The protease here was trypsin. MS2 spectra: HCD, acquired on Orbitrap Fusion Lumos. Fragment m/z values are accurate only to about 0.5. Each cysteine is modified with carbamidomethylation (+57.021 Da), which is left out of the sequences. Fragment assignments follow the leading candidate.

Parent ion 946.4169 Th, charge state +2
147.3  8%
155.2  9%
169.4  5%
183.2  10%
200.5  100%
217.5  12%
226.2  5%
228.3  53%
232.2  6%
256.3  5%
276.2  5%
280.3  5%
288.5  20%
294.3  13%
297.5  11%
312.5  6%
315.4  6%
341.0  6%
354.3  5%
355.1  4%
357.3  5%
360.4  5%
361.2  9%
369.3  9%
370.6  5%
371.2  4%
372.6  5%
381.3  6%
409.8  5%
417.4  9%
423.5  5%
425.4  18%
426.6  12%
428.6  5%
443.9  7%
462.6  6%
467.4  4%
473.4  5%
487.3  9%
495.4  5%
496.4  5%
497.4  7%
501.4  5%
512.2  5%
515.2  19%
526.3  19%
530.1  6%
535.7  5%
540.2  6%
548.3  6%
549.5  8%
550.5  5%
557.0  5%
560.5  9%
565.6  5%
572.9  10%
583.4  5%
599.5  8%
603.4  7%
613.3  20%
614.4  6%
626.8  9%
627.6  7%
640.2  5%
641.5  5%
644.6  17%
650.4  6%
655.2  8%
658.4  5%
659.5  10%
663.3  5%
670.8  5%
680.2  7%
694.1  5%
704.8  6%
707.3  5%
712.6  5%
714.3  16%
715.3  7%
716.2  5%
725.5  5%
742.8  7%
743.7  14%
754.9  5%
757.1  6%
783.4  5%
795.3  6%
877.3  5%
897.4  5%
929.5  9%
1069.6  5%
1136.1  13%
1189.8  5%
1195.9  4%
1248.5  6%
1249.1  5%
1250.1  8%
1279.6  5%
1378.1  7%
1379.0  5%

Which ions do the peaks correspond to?
147.3 [y1] | 294.3 [y2] | 425.4 [y3] | 526.3 [y4] | 613.3 [y5] | 714.3 [y6] | 228.3 [b2] | 315.4 [b3] | 515.2 [b5] | 644.6 [b6] | 1279.6 [b11] | 276.2 [y2-H2O] | 497.4 [b5-H2O] | 200.5 [a2] | 487.3 [a5] | 614.4 [y5 isotope] | 715.3 [y6 isotope]

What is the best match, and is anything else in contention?
1. NISEAELEEYTSTMM(+15.99)K: fairly high, 95%